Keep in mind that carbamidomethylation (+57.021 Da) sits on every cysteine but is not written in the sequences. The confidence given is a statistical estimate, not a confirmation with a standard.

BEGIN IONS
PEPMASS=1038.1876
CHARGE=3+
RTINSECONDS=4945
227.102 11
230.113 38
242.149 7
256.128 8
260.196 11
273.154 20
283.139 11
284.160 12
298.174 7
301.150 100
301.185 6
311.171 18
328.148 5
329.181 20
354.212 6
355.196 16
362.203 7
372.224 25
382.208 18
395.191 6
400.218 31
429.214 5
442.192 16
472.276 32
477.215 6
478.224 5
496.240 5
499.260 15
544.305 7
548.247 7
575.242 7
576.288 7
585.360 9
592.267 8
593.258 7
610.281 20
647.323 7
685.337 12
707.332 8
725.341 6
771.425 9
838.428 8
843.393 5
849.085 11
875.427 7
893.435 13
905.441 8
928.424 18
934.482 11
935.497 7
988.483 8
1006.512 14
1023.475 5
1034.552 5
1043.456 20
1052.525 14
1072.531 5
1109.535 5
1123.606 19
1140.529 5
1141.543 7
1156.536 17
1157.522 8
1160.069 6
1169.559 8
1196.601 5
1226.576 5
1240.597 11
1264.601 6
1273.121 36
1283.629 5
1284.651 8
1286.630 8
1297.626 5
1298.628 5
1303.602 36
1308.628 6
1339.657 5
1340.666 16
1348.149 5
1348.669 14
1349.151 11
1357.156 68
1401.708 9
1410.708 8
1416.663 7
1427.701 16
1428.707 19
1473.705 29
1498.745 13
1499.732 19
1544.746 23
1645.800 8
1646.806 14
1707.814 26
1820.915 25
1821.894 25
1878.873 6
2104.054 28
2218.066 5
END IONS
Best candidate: ASAAVPAPETNPSVLYAGIFIDNEWHQSK
Match confidence: 99%
Modifications: none
Chemical formula: C141H210N36O44
Mass error: +3.5 ppm
Share of listed intensity explained: 57%
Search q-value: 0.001
Protein match: Aldehyde dehydrogenase domain-containing protein (A0A7M7Q608)
Protein positions: 16-44
Observed mass: 3111.541 Da
Peptide ends: one end was not made by the enzyme
Stretches of unproven order: A1-A3, P8-E9, P12-V14, G18-I19, N23-E24, Q27-K29
Matched peaks:
b4: 301.15
y24++: 1357.16
b3: 230.11
y22++: 1273.12
y10: 1303.60
b5: 400.22
y12: 1473.71
y18: 2104.05
y14: 1707.81
a5: 372.22
y15: 1820.92
y13: 1544.75
internal SAAV: 329.18
a4: 273.15
y8: 1043.46
internal PAPETN: 610.28
y7: 928.42
b5-H2O: 382.21
y9: 1156.54
internal PETN: 442.19
y4: 499.26
y24-NH3++: 1348.67
y18++: 1052.53
internal PSV: 284.16
y5: 685.34
internal PE: 227.10
b4-H2O: 283.14
internal AAV: 242.15
y3: 362.20
internal PAPE: 395.19
y23++: 1308.63
y20++: 1160.07
y22-NH3++: 1264.60
y19: 2218.07
internal PET: 328.15
internal PAPET: 496.24
y19++: 1109.54
y24-H2O++: 1348.15

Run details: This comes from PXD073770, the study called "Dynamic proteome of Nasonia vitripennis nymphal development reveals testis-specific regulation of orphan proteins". The material is from Nasonia vitripennis. Protein cleavage by trypsin. Measurements were performed with Q Exactive HF as the instrument.